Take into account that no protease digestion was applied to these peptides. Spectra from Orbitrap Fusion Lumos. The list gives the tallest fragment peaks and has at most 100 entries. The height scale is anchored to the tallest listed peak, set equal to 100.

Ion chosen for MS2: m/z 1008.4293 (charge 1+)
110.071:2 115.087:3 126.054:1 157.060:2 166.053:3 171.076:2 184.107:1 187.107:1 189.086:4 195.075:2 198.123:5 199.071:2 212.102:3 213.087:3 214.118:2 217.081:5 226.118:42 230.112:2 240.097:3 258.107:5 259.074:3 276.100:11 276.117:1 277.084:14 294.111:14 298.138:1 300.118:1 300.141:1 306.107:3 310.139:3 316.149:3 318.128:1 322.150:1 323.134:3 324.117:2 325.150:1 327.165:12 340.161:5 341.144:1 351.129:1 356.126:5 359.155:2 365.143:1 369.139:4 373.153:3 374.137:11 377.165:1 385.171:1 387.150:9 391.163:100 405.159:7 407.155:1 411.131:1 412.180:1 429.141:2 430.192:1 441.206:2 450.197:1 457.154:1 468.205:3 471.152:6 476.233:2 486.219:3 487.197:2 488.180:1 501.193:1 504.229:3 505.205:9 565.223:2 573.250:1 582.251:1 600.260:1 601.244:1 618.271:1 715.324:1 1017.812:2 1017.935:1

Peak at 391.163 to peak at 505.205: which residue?
Taking the difference yields 114.042, in agreement with asparagine (N), residue mass 114.043.

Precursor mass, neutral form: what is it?
A neutral mass of 1007.422 Da follows from (m/z − 1.00728) × 1.

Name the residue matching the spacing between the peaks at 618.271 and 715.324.
They sit 97.053 apart, and that matches proline (P) (residue mass 97.053).

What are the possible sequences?
STSEVNPQM(+15.99) (prob. 99%)

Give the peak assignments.
y1	166.053
NP-CO internal	184.107
b2	189.086
PQ-CO internal	198.123
SE-H2O internal	199.071
NP internal	212.102
VN internal	214.118
SE internal	217.081
PQ internal	226.118
y2-CH4SO	230.112
y2-H2O	276.100
b3	276.117
y2	294.111
SEV-H2O internal	298.138
TSE-H2O internal	300.118
SEV internal	316.149
TSE internal	318.128
y3-CH4SO	327.165
NPQ internal	340.161
y3-H2O	373.153
a4	377.165
b4-H2O	387.150
y3	391.163
b4	405.159
SEVN internal	430.192
y4-CH4SO	441.206
a5	476.233
b5-H2O	486.219
y4-H2O	487.197
y4-NH3	488.180
b5	504.229
y4	505.205
b6-H2O	600.260
b6-NH3	601.244
b6	618.271
b7	715.324